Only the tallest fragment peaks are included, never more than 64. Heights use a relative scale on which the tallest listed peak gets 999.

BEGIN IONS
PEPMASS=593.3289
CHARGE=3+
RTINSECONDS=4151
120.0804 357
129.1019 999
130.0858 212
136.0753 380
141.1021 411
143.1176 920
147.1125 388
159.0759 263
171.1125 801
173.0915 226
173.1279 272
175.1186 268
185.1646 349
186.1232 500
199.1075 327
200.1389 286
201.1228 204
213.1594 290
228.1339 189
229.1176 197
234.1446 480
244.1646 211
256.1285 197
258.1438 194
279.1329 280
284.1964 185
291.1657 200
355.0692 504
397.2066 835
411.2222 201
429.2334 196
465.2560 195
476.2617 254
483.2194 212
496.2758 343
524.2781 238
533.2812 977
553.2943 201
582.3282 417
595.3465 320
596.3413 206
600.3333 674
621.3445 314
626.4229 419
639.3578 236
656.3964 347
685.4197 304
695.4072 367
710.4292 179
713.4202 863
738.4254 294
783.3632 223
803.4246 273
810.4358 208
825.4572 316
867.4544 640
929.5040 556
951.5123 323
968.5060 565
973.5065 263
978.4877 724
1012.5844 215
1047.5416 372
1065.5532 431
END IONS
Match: [Carbamidomethyl]-KVEVSIPTGSQVVYSK
Confidence: 0.70
Other possibilities: something else - 0.30
Ions assigned: 129.1019 y1-H2O; 130.0858 y1-NH3; 136.0753 imm Y; 147.1125 y1; 159.0759 internal TG; 173.1279 internal SI-CO; 186.1232 b1; 199.1075 y3++; 200.1389 internal QV-CO; 201.1228 internal SI; 228.1339 internal QV; 229.1176 internal VE; 234.1446 y2; 256.1285 internal PTG; 397.2066 y3; 429.2334 internal EVSI; 476.2617 b9-NH3++; 496.2758 y4; 524.2781 y10-H2O++; 533.2812 y10++; 582.3282 b5-H2O; 595.3465 y5; 600.3333 b5; 685.4197 a6; 695.4072 b6-H2O; 713.4202 b6; 810.4358 y7; 867.4544 y8; 951.5123 b9-NH3; 968.5060 y9; 1047.5416 y10-H2O; 1065.5532 y10

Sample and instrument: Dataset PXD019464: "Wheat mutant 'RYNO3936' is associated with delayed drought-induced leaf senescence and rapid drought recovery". Sample origin: Triticum aestivum. Conditions of this sample: material: leaf. Proteolysis: trypsin. Recorded on Orbitrap Fusion.